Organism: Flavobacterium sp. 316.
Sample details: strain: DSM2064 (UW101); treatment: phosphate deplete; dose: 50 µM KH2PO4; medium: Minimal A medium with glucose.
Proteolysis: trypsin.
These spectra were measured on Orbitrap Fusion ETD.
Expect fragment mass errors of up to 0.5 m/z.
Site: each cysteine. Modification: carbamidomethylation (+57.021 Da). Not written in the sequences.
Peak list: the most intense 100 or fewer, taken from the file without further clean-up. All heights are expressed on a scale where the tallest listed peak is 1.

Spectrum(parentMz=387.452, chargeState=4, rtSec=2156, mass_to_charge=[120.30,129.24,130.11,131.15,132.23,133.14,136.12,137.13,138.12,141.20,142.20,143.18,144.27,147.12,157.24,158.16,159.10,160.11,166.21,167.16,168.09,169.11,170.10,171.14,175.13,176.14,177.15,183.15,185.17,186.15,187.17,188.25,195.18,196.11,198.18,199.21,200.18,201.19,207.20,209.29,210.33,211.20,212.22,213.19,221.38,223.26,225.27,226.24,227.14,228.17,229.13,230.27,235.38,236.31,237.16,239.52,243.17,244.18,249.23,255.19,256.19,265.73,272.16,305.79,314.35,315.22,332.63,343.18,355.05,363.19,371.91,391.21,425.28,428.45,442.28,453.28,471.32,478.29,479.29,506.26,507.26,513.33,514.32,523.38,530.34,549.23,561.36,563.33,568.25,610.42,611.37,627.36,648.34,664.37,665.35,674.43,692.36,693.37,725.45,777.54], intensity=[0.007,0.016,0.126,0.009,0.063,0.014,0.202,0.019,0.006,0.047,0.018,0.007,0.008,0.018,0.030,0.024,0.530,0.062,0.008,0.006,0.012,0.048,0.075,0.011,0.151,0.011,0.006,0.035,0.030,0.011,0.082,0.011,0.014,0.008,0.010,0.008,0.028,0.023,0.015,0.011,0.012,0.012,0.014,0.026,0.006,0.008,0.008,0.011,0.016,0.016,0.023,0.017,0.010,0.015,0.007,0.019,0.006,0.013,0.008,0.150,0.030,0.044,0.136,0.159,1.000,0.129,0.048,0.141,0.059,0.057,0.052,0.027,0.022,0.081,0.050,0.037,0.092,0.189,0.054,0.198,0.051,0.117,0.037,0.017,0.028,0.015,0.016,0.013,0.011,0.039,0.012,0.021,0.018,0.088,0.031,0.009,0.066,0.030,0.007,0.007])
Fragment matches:
- 175.13: y1 +R
- 530.34: y4 +AQR
- 627.36: y5 +P
- 314.35: y5++
- 371.91: y6++ +D
- 428.45: y7++ +L
- 272.16: b2 +DR
- 343.18: b3 +A
- 506.26: b4 +Y
- 692.36: b5 +W
- 442.28: y3-NH3
- 513.33: y4-NH3
- 255.19: b2-NH3
- 664.37: a5
- 478.29: a4 or y11+++
- 136.12: immonium Y
- 159.10: immonium W
- 507.26: b4 M+1
- 514.32: y4-NH3 M+1
- 693.37: b5 M+1
Proposed peptide: DRAYWLDPAQRR
Certainty: firm, 99%
Other possibilities: nothing close
Calculated monoisotopic mass: 1545.7801 Da
Share of listed intensity explained: 61%
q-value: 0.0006
Measured neutral mass: 1545.779 Da
Residues the ladder does not order: D1-R2, A9-R11